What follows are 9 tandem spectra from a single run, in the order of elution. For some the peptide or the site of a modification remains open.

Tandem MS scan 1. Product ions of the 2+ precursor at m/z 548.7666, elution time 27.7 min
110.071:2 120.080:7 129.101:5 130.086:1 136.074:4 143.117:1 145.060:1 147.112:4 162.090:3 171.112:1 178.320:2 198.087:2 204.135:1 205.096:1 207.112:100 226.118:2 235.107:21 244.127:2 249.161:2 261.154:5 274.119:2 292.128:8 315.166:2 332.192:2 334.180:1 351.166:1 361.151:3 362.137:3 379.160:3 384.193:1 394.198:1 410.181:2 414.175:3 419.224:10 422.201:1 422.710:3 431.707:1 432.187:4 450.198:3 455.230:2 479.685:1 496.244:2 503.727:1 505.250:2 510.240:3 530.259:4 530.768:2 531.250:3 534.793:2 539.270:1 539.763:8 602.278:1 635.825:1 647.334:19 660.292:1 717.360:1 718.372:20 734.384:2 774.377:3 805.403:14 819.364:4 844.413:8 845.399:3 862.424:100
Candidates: {"SFGSAVESANK": "very high, 99%"}
Backbone bonds with an ion: 9 of 10
Precursor neutral mass: 1095.519 Da
What each peak is: y1 147.112 | y2 261.154 | y3 332.192 | y4 419.224 | y6 647.334 | y7 718.372 | y8 805.403 | y9 862.424 | y10++ 505.250 | b2 235.107 | b3 292.128 | b4 379.160 | b5 450.198 | y1-H2O 129.101 | y1-NH3 130.086 | y2-NH3 244.127 | y3-NH3 315.166 | y5-H2O 530.259 | y8-H2O++ 394.198 | y9-H2O 844.413 | y9-NH3 845.399 | y9-H2O++ 422.710 | y10-H2O++ 496.244 | b3-H2O 274.119 | b4-H2O 361.151 | b5-H2O 432.187 | b6-H2O 531.250 | b7-H2O 660.292 | a2 207.112 | a4 351.166 | a5 422.201 | precursor-H2O++ 539.763 | AV-CO internal 143.117 | GS internal 145.060 | AV internal 171.112 | FG internal 205.096 | imm(F) 120.080

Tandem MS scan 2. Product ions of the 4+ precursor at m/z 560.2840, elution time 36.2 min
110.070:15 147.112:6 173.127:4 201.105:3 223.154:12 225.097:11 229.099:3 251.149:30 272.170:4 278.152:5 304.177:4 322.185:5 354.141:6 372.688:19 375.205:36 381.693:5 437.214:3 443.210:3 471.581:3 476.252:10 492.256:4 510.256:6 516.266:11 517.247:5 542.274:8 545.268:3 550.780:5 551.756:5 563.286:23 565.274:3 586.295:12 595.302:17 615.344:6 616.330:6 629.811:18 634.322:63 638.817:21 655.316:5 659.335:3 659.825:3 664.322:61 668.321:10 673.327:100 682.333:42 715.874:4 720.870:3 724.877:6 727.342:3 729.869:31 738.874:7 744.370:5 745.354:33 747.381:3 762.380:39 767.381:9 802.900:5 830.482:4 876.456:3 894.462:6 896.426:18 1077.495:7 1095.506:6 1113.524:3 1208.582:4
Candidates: {"HLASTPTSVHSASSIQASTPMK": "very high, 99%"}
Backbone bonds with an ion: 14 of 21
Protein: BY PROTMAP: gi|472580659|gb|EMS18443.1| GABA permease [Rhodosporidium toruloides NP11] gi|647397146|emb|CDR39948.1| RHTO0S04e12420g1_1 [Rhodosporidium toruloides] (FGENESH: predicted gene_8.489, A0A0K3CIL5)
Precursor neutral mass: 2237.107 Da
What each peak is: y1 147.112 | y2 278.152 | y3 375.205 | y4 476.252 | y5 563.286 | y6 634.322 | y7 762.380 | y7++ 381.693 | b2 251.149 | b3 322.185 | b9 894.462 | b10++ 516.266 | b12++ 595.302 | b13++ 638.817 | b14++ 682.333 | b15++ 738.874 | b16++ 802.900 | y5-H2O 545.268 | y7-H2O 744.370 | y7-NH3 745.354 | y7-H2O++ 372.688 | y13-NH3++ 664.322 | b3-H2O 304.177 | b5-H2O 492.256 | b9-H2O 876.456 | b11-H2O++ 550.780 | b12-H2O++ 586.295 | b13-H2O++ 629.811 | b14-H2O++ 673.327 | b15-H2O++ 729.869 | a2 223.154 | PM-CO internal 201.105 | HS internal 225.097 | PM internal 229.099 | imm(H) 110.070

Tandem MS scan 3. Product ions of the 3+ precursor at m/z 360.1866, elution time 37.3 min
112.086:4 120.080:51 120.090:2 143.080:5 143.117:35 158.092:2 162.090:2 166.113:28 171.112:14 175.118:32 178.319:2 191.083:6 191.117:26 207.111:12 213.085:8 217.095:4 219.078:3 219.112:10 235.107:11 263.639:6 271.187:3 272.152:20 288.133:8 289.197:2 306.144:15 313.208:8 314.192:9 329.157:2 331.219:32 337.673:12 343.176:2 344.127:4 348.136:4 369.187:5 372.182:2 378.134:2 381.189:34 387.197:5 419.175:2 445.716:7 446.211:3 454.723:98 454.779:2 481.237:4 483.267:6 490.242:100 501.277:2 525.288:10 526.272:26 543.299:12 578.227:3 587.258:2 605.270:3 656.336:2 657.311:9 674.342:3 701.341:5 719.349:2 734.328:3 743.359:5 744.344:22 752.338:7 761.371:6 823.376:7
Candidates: {"VAFSMPDRR": "very high, 99%"}
Backbone bonds with an ion: 7 of 8
Precursor neutral mass: 1077.538 Da
What each peak is: y1 175.118 | y2 331.219 | y2++ 166.113 | y4 543.299 | y4++ 272.152 | y5 674.342 | y5++ 337.673 | y6 761.371 | y6++ 381.189 | y7++ 454.723 | y8++ 490.242 | b2 171.112 | y1-NH3 158.092 | y2-H2O 313.208 | y2-NH3 314.192 | y4-H2O 525.288 | y4-NH3 526.272 | y4-NH3++ 263.639 | y5-NH3 657.311 | y5-NH3++ 329.157 | y6-H2O 743.359 | y6-NH3 744.344 | y6-H2O++ 372.182 | y7-H2O++ 445.716 | y7-NH3++ 446.211 | y8-H2O++ 481.237 | b4-H2O 387.197 | a2 143.117 | SM-CO internal 191.083 | AF-CO internal 191.117 | FS-CO internal 207.111 | PD internal 213.085 | FS-H2O internal 217.095 | SM internal 219.078 | AF internal 219.112 | FS internal 235.107 | AFS-H2O internal 288.133 | AFS internal 306.144 | MPD internal 344.127 | PDR internal 369.187 | imm(R-NH3) 112.086 | imm(F) 120.080

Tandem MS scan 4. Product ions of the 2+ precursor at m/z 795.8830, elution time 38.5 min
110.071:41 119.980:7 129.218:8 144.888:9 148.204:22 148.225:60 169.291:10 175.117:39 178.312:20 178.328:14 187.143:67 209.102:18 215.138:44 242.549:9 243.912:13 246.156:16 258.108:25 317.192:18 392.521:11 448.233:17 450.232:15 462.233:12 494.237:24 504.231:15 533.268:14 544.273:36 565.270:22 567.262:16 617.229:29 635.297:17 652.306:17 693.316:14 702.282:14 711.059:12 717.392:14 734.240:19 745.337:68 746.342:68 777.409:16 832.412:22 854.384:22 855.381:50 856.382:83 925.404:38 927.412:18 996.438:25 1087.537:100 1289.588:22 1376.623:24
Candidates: {"TLSSDPSADLAANSGGK": "high, 90%"}
Backbone bonds with an ion: 7 of 16
Protein: BY PROTMAP: gi|472586483|gb|EMS24002.1| MAGE family protein [Rhodosporidium toruloides NP11] gi|647397887|emb|CDR41275.1| RHTO0S06e00232g1_1 [Rhodosporidium toruloides] (FGENESH: predicted gene_2.6, A0A0K3CCT3)
Precursor neutral mass: 1589.751 Da
What each peak is: y5 462.233 | y6 533.268 | y8 717.392 | y9 832.412 | y12 1087.537 | y12++ 544.273 | y14 1289.588 | y15 1376.623 | b2 215.138 | b5 504.231 | b9-H2O 856.382 | a2 187.143

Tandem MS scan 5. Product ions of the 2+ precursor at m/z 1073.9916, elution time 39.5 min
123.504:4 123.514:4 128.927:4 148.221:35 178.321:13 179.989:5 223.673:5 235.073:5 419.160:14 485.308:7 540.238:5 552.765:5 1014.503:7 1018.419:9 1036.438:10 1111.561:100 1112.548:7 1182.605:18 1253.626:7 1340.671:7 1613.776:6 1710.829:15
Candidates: {"M[Oxidation]STTPSDASAAPPDTESPLQK": "high, 90%"}
Backbone bonds with an ion: 9 of 20
Precursor neutral mass: 2145.969 Da
What each peak is: y4 485.308 | y9 1014.503 | y10 1111.561 | y11 1182.605 | y12 1253.626 | y13 1340.671 | y16 1613.776 | y17 1710.829 | b2 235.073 | b11 1036.438 | b4-H2O 419.160 | b11-H2O 1018.419

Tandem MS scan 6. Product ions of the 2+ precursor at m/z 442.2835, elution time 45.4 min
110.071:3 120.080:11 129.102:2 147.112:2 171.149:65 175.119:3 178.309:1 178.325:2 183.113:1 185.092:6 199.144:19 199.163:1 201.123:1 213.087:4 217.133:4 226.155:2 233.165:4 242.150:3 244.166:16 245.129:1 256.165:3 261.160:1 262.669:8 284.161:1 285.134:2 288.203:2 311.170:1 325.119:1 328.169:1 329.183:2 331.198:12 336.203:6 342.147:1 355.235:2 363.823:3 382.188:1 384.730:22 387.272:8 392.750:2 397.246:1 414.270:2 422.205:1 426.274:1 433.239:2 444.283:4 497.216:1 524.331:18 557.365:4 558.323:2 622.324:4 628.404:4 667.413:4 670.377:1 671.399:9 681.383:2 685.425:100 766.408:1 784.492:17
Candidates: {"VVGALLSPK": "very high, 99%"}
Backbone bonds with an ion: 8 of 8
Precursor neutral mass: 882.552 Da
What each peak is: y1 147.112 | y2 244.166 | y3 331.198 | y4 444.283 | y5 557.365 | y6 628.404 | y7 685.425 | y8 784.492 | y8++ 392.750 | b2 199.144 | b3 256.165 | y1-H2O 129.102 | y2-H2O 226.155 | y4-H2O 426.274 | y7-H2O 667.413 | a2 171.149 | LS-H2O internal 183.113 | SP internal 185.092 | LS internal 201.123 | GAL internal 242.150 | GALL internal 355.235

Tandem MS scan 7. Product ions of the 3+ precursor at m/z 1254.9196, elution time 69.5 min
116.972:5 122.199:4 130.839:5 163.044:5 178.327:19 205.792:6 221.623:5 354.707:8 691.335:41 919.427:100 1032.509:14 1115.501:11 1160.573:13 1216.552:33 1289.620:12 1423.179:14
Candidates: {"VRATNGGDSGEATPSSSEANSLANSIEQLPMPSASSSR": "low, 60%"}
Precursor neutral mass: 3761.737 Da
What each peak is: y7 691.335 | y9 919.427 | y10 1032.509 | y11 1160.573 | y12 1289.620 | b12 1115.501 | b13 1216.552

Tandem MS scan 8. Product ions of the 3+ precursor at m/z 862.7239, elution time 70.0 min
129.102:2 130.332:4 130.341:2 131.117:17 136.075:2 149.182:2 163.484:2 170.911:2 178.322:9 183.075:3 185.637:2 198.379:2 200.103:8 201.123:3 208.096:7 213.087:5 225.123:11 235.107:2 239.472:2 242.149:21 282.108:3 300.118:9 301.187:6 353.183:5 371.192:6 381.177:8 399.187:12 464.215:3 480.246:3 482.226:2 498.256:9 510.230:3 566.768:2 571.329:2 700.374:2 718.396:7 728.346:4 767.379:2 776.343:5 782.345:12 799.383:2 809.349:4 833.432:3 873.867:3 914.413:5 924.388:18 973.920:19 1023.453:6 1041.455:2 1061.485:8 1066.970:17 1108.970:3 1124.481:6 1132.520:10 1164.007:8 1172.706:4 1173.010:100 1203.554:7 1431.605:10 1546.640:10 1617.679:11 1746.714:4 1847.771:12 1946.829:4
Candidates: {"LQPDSVVTEADC[Nethylmaleimide]AAC[Nethylmaleimide]DFNRPGK": "very high, 99%"}
Backbone bonds with an ion: 17 of 21
Precursor neutral mass: 2585.150 Da
What each peak is: y3 301.187 | y5 571.329 | y6 718.396 | y7 833.432 | y8 1061.485 | y9 1132.520 | y9++ 566.768 | y10 1203.554 | y11 1431.605 | y12 1546.640 | y13 1617.679 | y13++ 809.349 | y14 1746.714 | y14++ 873.867 | y15 1847.771 | y15++ 924.388 | y16 1946.829 | y16++ 973.920 | y17++ 1023.453 | y18++ 1066.970 | y19++ 1124.481 | y20++ 1173.010 | y20+++ 782.345 | b2 242.149 | y1-H2O 129.102 | y20-H2O++ 1164.007 | b2-NH3 225.123 | VT internal 201.123 | PD internal 213.087 | PDS-H2O internal 282.108 | PDS internal 300.118 | PDSV internal 399.187 | PDSVV internal 498.256

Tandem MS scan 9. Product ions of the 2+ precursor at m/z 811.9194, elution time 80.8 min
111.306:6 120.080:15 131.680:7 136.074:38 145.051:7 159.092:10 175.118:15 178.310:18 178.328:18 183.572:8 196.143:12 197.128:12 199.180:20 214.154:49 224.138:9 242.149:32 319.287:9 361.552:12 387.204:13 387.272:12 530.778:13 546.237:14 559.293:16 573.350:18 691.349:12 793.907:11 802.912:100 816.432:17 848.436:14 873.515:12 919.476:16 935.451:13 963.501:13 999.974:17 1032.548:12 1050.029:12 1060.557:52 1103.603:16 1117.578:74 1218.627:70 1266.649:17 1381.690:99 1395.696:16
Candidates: {"QIYTGPFNEWIVR": "very high, 99%"}
Backbone bonds with an ion: 9 of 12
Precursor neutral mass: 1621.824 Da
What each peak is: y1 175.118 | y3 387.272 | y4 573.350 | y6 816.432 | y7 963.501 | y8 1060.557 | y8++ 530.778 | y9 1117.578 | y9++ 559.293 | y10 1218.627 | y11 1381.690 | y11++ 691.349 | b2 242.149 | b2-H2O 224.138 | b3-H2O 387.204 | a2 214.154 | precursor-H2O++ 802.912 | imm(F) 120.080 | imm(Y) 136.074 | imm(W) 159.092

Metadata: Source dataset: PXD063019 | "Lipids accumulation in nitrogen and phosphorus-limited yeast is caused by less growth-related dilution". Species in the dataset: Yarrowia lipolytica and Rhodotorula toruloides. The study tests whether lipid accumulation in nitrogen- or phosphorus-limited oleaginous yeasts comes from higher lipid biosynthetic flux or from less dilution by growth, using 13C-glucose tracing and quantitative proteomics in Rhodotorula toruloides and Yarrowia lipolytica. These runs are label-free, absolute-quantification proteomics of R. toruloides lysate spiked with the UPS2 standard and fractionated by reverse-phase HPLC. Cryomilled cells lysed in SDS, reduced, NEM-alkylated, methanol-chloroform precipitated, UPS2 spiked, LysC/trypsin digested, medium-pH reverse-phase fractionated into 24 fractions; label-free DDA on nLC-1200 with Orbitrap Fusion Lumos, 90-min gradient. The proteins were cleaved with trypsin. Fragmentation method: HCD.